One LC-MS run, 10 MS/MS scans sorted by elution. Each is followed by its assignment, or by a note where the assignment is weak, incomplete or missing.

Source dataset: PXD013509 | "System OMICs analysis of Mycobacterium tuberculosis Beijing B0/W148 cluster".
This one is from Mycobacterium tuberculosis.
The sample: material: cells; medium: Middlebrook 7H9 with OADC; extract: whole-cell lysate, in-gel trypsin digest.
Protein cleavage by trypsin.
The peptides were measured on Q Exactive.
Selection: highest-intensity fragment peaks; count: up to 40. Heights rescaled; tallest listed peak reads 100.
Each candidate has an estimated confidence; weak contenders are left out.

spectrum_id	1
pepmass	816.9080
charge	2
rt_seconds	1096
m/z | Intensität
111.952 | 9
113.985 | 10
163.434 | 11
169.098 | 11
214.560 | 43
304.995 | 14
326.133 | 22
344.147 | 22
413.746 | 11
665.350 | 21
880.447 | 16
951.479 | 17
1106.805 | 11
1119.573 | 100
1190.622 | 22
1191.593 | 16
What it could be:
1. EVDVAPAASGAPHAAGGR - 90%
PTMs: none
Formula: C68H109N23O24
Precursor error: -0.1 ppm
Protein match: Bacterioferritin BfrB (bfrB, P9WNE5)
Location: 163-180
Observed mass: 1631.801 Da
Annotated peaks: 665.350 = y7; 880.447 = y10 +SGA; 951.479 = y11 +A; 1119.573 = y13 +PA; 1190.622 = y14 +A; 344.147 = b3 +EVD; 326.133 = b3-18; 169.098 = int AP

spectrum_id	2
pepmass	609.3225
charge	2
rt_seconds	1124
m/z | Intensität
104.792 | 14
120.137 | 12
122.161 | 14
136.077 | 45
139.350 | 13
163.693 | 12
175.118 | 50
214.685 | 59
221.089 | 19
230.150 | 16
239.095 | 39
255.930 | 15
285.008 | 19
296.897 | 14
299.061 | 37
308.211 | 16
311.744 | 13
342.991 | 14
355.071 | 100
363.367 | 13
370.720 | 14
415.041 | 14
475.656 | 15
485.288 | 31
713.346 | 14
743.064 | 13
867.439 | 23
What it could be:
1. YGLENRPGGVR - 90%
PTMs: none
Formula: C52H84N18O16
Precursor error: -0.7 ppm
Protein match: Uncharacterized oxidoreductase Rv2298 (Rv2298, P9WQA7)
Location: 209-219
Observed mass: 1216.630 Da
Annotated peaks: 175.118 = y1 +R; 485.288 = y5; 221.089 = b2 +YG; 867.439 = y8-17; 136.077 = immonium Y

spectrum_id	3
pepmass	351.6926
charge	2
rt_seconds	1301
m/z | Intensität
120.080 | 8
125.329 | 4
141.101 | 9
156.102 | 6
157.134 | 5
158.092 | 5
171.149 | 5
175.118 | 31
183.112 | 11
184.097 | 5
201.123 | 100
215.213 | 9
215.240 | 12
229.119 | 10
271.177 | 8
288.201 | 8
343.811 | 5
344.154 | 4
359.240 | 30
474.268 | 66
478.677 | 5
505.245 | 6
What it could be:
1. DIGAQAK - 50%
Observed mass: 701.371 Da
Annotated peaks: 474.268 = y5; 229.119 = b2 +DI; 201.123 = a2

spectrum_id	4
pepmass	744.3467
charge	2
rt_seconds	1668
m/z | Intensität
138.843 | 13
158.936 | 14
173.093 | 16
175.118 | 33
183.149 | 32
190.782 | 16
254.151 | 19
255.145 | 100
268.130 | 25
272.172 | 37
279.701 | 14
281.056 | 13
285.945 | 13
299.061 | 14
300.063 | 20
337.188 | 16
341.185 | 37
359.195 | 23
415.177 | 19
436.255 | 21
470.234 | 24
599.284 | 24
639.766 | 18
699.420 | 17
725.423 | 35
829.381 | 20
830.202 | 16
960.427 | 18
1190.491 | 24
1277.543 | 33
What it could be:
1. LPSTEMMVEHGEK - 90%
PTMs: none
Formula: C62H102N16O22S2
Precursor error: -0.5 ppm
Protein match: Hydroxymycolate synthase MmaA4 (mmaA4, Q79FX8)
Location: 214-226
Observed mass: 1486.679 Da
Annotated peaks: 470.234 = y4; 599.284 = y5 +E; 829.381 = y7 +MV; 960.427 = y8 +M; 1277.543 = y11 +STE; 183.149 = a2

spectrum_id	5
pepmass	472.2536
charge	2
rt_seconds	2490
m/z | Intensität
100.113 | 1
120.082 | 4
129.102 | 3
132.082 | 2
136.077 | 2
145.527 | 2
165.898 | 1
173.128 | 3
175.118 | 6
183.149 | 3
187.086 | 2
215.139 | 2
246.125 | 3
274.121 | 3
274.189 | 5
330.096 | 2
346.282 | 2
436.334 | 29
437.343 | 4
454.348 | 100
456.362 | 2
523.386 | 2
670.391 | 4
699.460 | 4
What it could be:
1. SWPLADVR - 90%
PTMs: none
Formula: C43H66N12O12
Precursor error: +0.4 ppm
Protein match: Protein Rv2993c (Rv2993c, I6Y276)
Location: 46-53
Observed mass: 942.493 Da
Annotated peaks: 175.118 = y1 +R; 274.189 = y2 +V; 670.391 = y6; 274.121 = b2 +SW; 246.125 = a2

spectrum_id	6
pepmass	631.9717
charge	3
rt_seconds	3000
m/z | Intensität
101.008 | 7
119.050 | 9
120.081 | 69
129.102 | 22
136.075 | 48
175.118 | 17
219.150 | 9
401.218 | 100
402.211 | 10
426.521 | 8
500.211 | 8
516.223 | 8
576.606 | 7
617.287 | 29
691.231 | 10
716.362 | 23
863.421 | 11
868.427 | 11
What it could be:
1. FDKGYISGYFVTDPER - 90%
PTMs: none
Formula: C88H124N20O27
Precursor error: -0.6 ppm
Protein match: Chaperonin GroEL 2 (groEL2, P9WPE7)
Location: 193-208
Observed mass: 1892.893 Da
Annotated peaks: 175.118 = y1 +R; 401.218 = y3 +PE; 617.287 = y5 +TD; 716.362 = y6 +V; 863.421 = y7 +F; 868.427 = b8; 120.081 = immonium F; 136.075 = immonium Y

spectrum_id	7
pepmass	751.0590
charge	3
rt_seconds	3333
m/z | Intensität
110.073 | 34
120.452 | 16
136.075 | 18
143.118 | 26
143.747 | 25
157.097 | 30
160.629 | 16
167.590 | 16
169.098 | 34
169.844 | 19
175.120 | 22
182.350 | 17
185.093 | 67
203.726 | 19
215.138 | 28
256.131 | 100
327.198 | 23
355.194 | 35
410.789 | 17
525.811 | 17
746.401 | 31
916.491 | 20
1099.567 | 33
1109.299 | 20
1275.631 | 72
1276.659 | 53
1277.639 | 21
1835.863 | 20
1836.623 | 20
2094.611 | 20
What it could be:
1. SPAVVSAVQHPAVFDSWAQVR - 90%
PTMs: none
Formula: C102H155N29O29
Precursor error: +0.3 ppm
Observed mass: 2250.155 Da
Annotated peaks: 175.120 = y1 +R; 746.401 = y6; 185.093 = b2 +SP; 256.131 = b3 +A; 355.194 = b4 +V; 157.097 = a2; 169.098 = int PA; 110.073 = immonium H

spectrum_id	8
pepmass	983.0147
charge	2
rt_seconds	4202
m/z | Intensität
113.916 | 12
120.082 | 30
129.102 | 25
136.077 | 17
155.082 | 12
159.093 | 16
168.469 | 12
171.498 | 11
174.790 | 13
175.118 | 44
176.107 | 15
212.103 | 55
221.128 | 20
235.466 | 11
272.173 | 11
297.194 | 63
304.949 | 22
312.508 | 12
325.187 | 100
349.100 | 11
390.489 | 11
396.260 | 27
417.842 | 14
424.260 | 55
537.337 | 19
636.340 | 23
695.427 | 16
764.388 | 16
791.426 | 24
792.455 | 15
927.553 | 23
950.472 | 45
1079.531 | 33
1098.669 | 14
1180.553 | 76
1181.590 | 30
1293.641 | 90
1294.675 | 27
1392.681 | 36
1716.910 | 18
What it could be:
1. FTPGGLVLTEWQGAAVYR - 90%
PTMs: none
Formula: C92H137N23O25
Precursor error: -0.4 ppm
Observed mass: 1964.015 Da
Annotated peaks: 175.118 = y1 +R; 636.340 = y6; 764.388 = y7 +Q; 950.472 = y8 +W; 1079.531 = y9 +E; 1180.553 = y10 +T; 1293.641 = y11 +L; 1716.910 = y16; 221.128 = a2; 212.103 = int PGG; 537.337 = int PGGLVL; 120.082 = immonium F; 136.077 = immonium Y; 159.093 = immonium W

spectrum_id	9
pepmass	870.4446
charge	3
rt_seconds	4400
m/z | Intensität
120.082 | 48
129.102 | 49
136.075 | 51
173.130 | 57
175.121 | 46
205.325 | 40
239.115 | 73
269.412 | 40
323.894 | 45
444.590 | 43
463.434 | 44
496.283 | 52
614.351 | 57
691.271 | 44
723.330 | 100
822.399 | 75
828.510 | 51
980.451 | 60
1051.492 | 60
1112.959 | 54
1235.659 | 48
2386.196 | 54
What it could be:
1. HTPGVEITTGPLGQGLASAVGMAMASR - 60%
Observed mass: 2608.312 Da
Annotated peaks: 175.121 = y1 +R; 723.330 = y7; 822.399 = y8 +V; 980.451 = y10 +SA; 1051.492 = y11 +A; 239.115 = b2 +HT

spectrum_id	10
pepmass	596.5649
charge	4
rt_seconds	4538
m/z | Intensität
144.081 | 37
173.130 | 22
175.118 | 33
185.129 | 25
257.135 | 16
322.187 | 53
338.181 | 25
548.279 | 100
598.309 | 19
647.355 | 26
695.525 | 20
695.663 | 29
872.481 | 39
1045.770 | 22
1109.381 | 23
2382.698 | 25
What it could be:
1. SLHLILSHFQMPGFQVPEFR - 90%
PTMs: none
Formula: C112H167N29O27S
Precursor error: -0.1 ppm
Protein match: Putative acyl-[acyl-carrier-protein] desaturase DesA1 (desA1, P9WNZ7)
Location: 222-241
Observed mass: 2382.230 Da
Annotated peaks: 175.118 = y1 +R; 322.187 = y2 +F; 548.279 = y4 +PE; 647.355 = y5 +V; 338.181 = b3 +SLH; 173.130 = a2